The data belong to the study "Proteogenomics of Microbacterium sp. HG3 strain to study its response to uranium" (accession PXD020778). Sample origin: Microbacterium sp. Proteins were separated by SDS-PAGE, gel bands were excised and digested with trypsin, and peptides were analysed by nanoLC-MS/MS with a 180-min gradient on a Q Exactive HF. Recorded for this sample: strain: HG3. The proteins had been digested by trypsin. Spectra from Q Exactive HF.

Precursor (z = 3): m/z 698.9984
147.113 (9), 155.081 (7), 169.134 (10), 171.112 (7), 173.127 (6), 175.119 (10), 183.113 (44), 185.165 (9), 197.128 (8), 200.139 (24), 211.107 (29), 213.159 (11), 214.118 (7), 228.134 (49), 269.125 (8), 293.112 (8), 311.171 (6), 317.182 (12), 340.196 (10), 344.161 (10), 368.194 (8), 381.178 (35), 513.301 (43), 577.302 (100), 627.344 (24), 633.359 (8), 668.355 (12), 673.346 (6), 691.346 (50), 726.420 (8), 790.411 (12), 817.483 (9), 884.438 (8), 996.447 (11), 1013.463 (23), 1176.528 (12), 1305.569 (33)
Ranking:
- LNFGVHSEEYEVNPVM[Oxidation]SK (confidence 0.99)
PTMs: oxidation on M16
Molecular formula: C92H139N23O31S
Explained intensity: 78%
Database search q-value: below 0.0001
Measured neutral mass: 2093.973 Da
Peaks accounted for:
147.113  y1 +K
381.178  y3 +M[Oxidation]S
577.302  y5 +PV
691.346  y6 +N
790.411  y7 +V
228.134  b2 +LN
668.355  b6
884.438  b8 +SE
1013.463  b9 +E
1176.528  b10 +Y
1305.569  b11 +E
317.182  y3-CH4SO
513.301  y5-CH4SO
627.344  y6-CH4SO
211.107  b2-NH3
996.447  b9-NH3
200.139  a2
169.134  int PV-CO
197.128  int PV
214.118  int VN
293.112  int EY
311.171  int VNP
344.161  int PVM[Oxidation]